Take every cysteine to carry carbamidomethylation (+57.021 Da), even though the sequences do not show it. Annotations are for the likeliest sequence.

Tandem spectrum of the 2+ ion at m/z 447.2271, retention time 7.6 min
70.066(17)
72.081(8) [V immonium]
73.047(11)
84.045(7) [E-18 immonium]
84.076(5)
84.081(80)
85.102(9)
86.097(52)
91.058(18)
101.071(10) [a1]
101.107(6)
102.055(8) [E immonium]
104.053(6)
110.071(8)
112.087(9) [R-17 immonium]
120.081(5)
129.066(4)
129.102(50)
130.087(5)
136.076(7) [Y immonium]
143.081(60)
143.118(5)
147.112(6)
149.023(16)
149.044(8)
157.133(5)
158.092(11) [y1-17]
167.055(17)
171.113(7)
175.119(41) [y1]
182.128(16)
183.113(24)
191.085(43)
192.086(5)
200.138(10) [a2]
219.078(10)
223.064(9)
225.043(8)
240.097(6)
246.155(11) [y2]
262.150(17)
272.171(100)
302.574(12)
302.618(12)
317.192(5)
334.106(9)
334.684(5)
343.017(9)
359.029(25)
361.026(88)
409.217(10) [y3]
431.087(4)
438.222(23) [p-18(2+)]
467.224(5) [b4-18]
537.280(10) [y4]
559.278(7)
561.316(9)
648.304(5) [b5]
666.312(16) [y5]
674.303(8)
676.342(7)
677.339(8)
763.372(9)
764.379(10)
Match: QVEQYAR
Match probability: 0.99
Modified residues: none
Molecular formula: C38H60N12O13
Mass error: -0.7 ppm
Share of listed intensity explained: 18%
Backbone bonds with an ion: 5 of 6
From protein: Eukaryotic translation initiation factor 3 subunit H (ASPBRDRAFT_41745, A0A1L9UQF6)
Position in protein: 332-338
Protein's organism: Aspergillus brasiliensis
Stretches of unproven order: Q1-V2

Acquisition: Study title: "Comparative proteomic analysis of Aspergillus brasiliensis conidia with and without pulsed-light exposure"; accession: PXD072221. Organism: Aspergillus brasiliensis CBS 101740. Sample conditions: strain: CBS 101740; material: conidia; treatment: untreated control; dose: 0 J/cm2. The protease used was trypsin. Instrument of acquisition: Q Exactive HF.